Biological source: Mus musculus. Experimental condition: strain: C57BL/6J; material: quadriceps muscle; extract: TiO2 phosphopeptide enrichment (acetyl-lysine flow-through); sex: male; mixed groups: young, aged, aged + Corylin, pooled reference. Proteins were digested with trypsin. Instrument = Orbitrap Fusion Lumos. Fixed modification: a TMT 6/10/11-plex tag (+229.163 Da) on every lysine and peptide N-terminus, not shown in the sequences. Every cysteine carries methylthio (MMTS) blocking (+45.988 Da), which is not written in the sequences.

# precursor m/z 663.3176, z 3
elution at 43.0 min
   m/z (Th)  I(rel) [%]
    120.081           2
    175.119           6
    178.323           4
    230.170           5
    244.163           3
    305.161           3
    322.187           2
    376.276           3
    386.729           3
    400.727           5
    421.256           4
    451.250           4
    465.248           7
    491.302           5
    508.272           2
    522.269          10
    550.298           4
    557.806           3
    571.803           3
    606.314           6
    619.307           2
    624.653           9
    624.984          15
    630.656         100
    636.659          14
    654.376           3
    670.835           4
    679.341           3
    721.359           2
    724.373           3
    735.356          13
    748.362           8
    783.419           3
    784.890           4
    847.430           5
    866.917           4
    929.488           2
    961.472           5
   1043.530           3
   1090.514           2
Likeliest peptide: REVGEENVS[+79.9663]EEVFR (0.99)
Modifications: phosphorylation on S9
Chemical formula: C78[13C]4H132N22[15N]O32P
Calculated mass: 1986.9251 Da
Share of listed intensity explained: 73%
From protein: Histidine-rich calcium-binding protein (Hrc, Q9WVE4)
Protein positions: 96-109
Termini: one end was not made by the enzyme
Residues whose order the peaks leave open: R1-E5
Peak labels:
  175.12 y1
  322.19 y2
  421.26 y3
  550.30 y4
  679.34 y5
  400.73 b5^2
  929.49 b6
  465.25 b6^2
  1043.53 b7
  522.27 b7^2
  571.80 b8^2
  305.16 y2-NH3
  748.36 y6-H3PO4
  847.43 y7-H3PO4
  961.47 y8-H3PO4
  1090.51 y9-H3PO4
  654.38 b4-NH3
  783.42 b5-NH3
  606.31 b9-H3PO4^2
  670.84 b10-H3PO4^2
  735.36 b11-H3PO4^2
  784.89 b12-H3PO4^2
  630.66 p-H3PO4^3
  120.08 Imm-F
  230.17 intact tag